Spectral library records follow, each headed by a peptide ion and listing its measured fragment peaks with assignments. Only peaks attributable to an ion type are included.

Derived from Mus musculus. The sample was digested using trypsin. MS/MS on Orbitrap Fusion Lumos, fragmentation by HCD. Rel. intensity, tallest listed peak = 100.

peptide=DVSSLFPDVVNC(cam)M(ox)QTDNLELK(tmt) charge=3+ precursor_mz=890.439
120.0808 = 20 immonium F / 187.1076 = 76 a2 / 213.0870 = 57 int(PD) / 215.1026 = 70 b2 / 230.1701 = 29 whole tag / 270.1450 = 29 int(SSL-H2O) / 275.0808 = 9 int(NC(cam)) / 284.1241 = 24 b3-H2O /
288.1554 = 12 int(SSL) / 302.1346 = 18 b3 / 312.1553 = 59 int(PDV) / 360.1555 = 11 int(FPD) / 371.1560 = 39 b4-H2O / 376.2757 = 100 y1 / 389.1663 = 9 b4 / 411.2238 = 14 int(PDVV) /
459.2234 = 10 int(FPDV) / 484.2401 = 26 b5-H2O / 489.3596 = 87 y2 / 502.2500 = 9 b5 / 525.2665 = 13 int(PDVVN) / 600.3912 = 15 y3-H2O / 618.4020 = 86 y3 / 731.4855 = 34 y4 /
845.5276 = 43 y5 / 960.5542 = 36 y6 / 1061.6013 = 36 y7 / 1172.6368 = 14 y8-NH3 / 1189.6583 = 15 y8 / 1190.6616 = 17 y8 isotope / 1272.6960 = 13 y9-CH4SO / 1546.7677 = 14 y11-CH4SO
Match confidence: probable
Runners-up: DVSSLFP(ox)DVVNC(cam)MQTDNLELK(tmt) (unlikely)

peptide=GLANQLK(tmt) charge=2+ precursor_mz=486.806
143.1178 = 29 a2 / 158.0924 = 3 int(AN-CO) / 171.1128 = 17 b2 / 186.0872 = 7 int(AN) / 230.1701 = 30 whole tag / 242.1498 = 6 b3 / 243.1086 = 5 int(NQ) / 356.1929 = 3 b4 /
376.2757 = 100 y1 / 489.3596 = 59 y2 / 600.3916 = 13 y3-NH3 / 617.4177 = 16 y3 / 714.4341 = 5 y4-NH3 / 731.4606 = 11 y4 / 785.4712 = 4 y5-NH3 / 802.4979 = 6 y5
Match confidence: confident